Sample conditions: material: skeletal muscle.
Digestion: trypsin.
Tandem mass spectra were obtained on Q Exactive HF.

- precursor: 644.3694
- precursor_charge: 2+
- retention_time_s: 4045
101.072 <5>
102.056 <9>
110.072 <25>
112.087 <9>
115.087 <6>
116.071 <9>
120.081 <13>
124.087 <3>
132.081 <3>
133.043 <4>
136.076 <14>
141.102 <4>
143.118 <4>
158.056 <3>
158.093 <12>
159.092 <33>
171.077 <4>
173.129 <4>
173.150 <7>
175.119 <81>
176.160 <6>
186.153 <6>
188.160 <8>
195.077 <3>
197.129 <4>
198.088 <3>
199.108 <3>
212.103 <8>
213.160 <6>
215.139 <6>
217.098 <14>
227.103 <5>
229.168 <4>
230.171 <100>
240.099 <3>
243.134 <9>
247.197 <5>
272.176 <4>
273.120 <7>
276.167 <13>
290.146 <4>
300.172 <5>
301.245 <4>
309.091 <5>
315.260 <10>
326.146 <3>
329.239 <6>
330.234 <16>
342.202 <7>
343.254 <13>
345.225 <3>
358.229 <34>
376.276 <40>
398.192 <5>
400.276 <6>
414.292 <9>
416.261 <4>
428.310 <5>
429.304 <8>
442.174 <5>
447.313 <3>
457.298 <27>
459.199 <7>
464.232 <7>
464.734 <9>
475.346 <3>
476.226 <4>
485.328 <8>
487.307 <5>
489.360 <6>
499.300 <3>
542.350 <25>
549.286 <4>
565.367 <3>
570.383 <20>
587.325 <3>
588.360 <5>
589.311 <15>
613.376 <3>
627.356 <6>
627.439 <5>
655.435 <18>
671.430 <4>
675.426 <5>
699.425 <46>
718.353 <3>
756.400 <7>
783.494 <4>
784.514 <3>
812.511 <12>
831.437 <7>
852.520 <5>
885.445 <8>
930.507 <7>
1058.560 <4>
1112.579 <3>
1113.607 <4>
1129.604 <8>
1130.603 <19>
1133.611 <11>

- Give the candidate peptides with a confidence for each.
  {"(tmt)-QVLELWDR": "firm, 99%"}

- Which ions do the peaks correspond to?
  - 101.072: imm(Q)
- 102.056: imm(E)
- 112.087: imm(R-NH3)
- 158.093: y1-NH3
- 159.092: imm(W)
- 175.119: y1
- 230.171: tag ion
- 273.120: y2-NH3
- 290.146: y2
- 330.234: a1
- 342.202: int. VLE
- 358.229: b1
- 429.304: a2
- 457.298: b2
- 459.199: y3-NH3
- 476.226: y3
- 570.383: b3
- 589.311: y4
- 671.430: a4
- 699.425: b4
- 718.353: y5
- 784.514: a5
- 812.511: b5
- 831.437: y6
- 930.507: y7
- 1113.607: b7
Likely interfering peptide: (tmt)-LAAGLAGSLEEQM(ox)AGLR [z=3] - y3 345.225, b2 414.292, y4 416.261, b3 485.328, b4 542.350, b5 655.435, b7 783.494